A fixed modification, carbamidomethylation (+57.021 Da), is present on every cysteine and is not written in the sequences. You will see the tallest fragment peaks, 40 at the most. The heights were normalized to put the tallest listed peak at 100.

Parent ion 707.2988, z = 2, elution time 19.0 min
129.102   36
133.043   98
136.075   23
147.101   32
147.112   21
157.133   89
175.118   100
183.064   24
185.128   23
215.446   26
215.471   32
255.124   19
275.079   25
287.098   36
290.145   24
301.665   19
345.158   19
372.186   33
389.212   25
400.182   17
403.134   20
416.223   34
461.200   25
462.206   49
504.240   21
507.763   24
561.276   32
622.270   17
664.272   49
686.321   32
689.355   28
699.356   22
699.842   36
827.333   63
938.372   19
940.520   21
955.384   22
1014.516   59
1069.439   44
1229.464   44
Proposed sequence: AICNQYCDVDR
Assignment confidence: 99%
PTMs: only the fixed ones
Explained intensity: 52%
Residues whose order the peaks leave open: A1-I2
Fragment annotation:
ion	m/z
immonium C(cam)	133.043
immonium Y	136.075
a2	157.133
y1	175.118
b2	185.128
int CN	275.079
y2	290.145
b3	345.158
y3-17	372.186
y3	389.212
y4	504.240
y5	664.272
y6	827.333
y7-17	938.372
y7	955.384
y8	1069.439
y9	1229.464

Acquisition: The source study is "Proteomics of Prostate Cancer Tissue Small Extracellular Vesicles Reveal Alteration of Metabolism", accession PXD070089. Species of origin: Mus musculus. Sample details: material: prostate tissue small extracellular vesicles; extract: ultracentrifugation with iodixanol density cushion. For digestion, trypsin was used. The peptide ions were fragmented by HCD; the mass spectrometer was Q Exactive HF.